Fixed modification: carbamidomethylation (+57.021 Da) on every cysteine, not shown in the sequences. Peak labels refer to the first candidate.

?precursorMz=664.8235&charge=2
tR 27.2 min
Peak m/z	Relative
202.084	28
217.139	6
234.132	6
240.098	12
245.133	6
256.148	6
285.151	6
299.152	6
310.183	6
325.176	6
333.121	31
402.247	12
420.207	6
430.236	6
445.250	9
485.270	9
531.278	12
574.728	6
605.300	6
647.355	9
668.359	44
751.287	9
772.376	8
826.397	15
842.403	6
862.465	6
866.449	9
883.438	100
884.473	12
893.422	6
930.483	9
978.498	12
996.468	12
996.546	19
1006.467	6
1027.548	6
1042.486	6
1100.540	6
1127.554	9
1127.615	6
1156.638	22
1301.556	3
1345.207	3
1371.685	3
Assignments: 202.084 is b2 | 217.139 is int ML-CO | 245.133 is int ML | 333.121 is b3 | 402.247 is y3 | 668.359 is y5 | 883.438 is y8 | 978.498 is y9-H2O | 1127.554 is y10
Proposed peptide: SNMLGSAHEVQR
Confidence in the match: 0.90
Elemental formula: C53H89N19O19S | Error: +1.6 ppm | Cleavages seen: 5 of 11 | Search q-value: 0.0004 | Residues the ladder does not order: S1-N2, G5-A7, H8-E9, V10-R12

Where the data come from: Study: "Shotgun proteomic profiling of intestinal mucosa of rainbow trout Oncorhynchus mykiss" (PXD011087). The sample comes from Oncorhynchus mykiss. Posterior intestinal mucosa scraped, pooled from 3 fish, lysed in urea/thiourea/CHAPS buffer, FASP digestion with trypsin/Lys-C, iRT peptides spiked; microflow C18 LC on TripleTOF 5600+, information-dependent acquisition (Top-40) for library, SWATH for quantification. Recorded for this sample: material: posterior intestinal mucosa; treatment: mock exposure (sterile tryptic soya broth); time: 3 days post exposure; extract: FASP tryptic digest. The protease here was trypsin. Spectrometer: TripleTOF 5600.